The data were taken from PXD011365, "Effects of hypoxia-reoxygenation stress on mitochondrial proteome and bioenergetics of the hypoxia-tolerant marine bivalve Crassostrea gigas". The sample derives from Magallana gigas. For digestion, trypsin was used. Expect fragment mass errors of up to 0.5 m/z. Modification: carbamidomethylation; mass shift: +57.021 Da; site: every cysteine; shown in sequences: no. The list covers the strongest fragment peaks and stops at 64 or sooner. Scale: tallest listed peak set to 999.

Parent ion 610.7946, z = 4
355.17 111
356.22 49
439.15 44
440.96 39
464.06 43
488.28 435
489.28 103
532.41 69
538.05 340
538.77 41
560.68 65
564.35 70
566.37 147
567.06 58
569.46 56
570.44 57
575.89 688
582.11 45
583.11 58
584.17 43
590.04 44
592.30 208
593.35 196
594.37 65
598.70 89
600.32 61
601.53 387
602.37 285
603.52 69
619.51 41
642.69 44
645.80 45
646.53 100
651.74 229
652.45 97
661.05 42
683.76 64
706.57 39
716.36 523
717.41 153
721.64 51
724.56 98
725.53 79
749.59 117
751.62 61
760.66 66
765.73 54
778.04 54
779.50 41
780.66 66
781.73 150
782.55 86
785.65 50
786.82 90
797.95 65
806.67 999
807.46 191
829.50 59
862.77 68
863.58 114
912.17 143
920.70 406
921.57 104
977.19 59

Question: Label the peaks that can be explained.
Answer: 488.28 [y4], 538.05 [b14+++ or y9++], 575.89 [b15+++], 601.53 [y5], 619.51 [b11++], 651.74 [b17+++], 716.36 [y6], 717.41 [y6 M+1], 749.59 [b13++], 806.67 [b14++], 829.50 [y7], 920.70 [b16++]

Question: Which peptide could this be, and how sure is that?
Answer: {"SGEGHPFKHFLEMNIDLPEDK": 0.99}

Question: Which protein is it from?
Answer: Reticulon-like protein (A0A8W8I7Z2), residues 249 to 269; it is shared, with other genes numbering 2.

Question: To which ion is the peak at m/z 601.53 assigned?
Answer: The peak at m/z 601.53 is y5: the last 5 residues (LPEDK), charge 1+.